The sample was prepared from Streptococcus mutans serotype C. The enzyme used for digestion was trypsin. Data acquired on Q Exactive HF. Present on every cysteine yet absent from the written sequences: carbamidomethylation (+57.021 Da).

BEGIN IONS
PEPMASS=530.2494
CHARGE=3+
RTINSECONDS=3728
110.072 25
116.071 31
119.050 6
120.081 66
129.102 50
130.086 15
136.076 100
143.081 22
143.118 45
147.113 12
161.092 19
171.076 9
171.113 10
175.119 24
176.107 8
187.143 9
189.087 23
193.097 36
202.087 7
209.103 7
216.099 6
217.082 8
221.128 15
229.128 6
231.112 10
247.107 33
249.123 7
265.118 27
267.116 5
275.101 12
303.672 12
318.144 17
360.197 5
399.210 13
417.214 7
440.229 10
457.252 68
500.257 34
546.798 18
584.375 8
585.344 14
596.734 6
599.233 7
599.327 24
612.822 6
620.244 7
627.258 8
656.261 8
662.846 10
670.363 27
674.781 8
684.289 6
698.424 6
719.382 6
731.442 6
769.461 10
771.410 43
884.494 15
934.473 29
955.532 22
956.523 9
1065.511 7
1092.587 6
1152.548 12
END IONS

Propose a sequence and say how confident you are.
STFTSMYTAVTSHR 90%

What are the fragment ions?
y1 = 175.119, y3 = 399.210, y4 = 500.257, y5 = 599.327, y6 = 670.363, y7 = 771.410, y8 = 934.473, y9 = 1065.511, y10 = 1152.548, b2 = 189.087, b2-H2O = 171.076, b3-H2O = 318.144, a2 = 161.092, internal AV-CO = 143.118, internal AV = 171.113, internal TF-CO = 221.128, internal TF-H2O = 231.112, internal YT-H2O = 247.107, internal TF = 249.123, internal YT = 265.118, imm. H = 110.072, imm. F = 120.081, imm. Y = 136.076
Probably co-isolated: EYGIDTLTMHADAIKPGQR/4 at m/z 529.77, with y3 = 360.197, y4 = 457.252, y5 = 585.344, y8 = 884.494, y9 = 955.532, y10 = 1092.587